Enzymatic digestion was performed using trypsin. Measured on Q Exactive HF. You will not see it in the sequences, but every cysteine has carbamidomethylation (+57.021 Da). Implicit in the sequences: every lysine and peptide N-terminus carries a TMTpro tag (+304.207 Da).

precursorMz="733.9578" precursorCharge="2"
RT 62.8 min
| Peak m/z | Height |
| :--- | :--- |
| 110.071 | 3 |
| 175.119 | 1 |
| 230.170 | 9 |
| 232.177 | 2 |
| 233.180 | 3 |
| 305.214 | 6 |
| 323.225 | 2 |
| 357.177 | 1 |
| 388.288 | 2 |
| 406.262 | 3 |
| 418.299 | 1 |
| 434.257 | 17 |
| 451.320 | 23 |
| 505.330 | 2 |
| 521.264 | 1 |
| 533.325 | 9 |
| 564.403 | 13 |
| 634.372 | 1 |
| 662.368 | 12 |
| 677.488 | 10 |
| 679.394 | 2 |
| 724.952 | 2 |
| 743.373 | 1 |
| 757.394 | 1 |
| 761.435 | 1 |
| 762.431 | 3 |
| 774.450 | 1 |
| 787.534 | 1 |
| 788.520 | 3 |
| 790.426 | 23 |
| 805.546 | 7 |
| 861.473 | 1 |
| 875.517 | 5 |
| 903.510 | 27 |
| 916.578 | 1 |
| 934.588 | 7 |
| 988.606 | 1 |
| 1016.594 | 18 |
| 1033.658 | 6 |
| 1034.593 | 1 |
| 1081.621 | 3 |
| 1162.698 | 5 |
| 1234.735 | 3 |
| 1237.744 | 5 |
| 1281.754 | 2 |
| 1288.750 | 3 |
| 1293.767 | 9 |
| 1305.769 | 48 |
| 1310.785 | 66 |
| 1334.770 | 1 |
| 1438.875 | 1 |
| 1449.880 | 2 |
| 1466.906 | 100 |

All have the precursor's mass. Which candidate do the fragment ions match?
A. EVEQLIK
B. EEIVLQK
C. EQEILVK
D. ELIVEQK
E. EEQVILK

Answer: A, EVEQLIK. Matching b and y ions: 12 for A, 4 for B, 4 for C, 4 for D and 8 for E.

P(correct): 0.99
Fragment assignments:
precursor	1466.906
b5	903.510
b4	790.426
y1	451.320
b6	1016.594
b1	434.257
y2	564.403
b3	662.368
y3	677.488
b2	533.325
y5	934.588
y4	805.546
y6	1033.658
whole tag	305.214
a5	875.517
a4	762.431
y4-NH3	788.520
a1	406.262
precursor-H2O²⁺	724.952
a2	505.330
y5-H2O	916.578
a3	634.372
internal VEQ	357.177
y4-H2O	787.534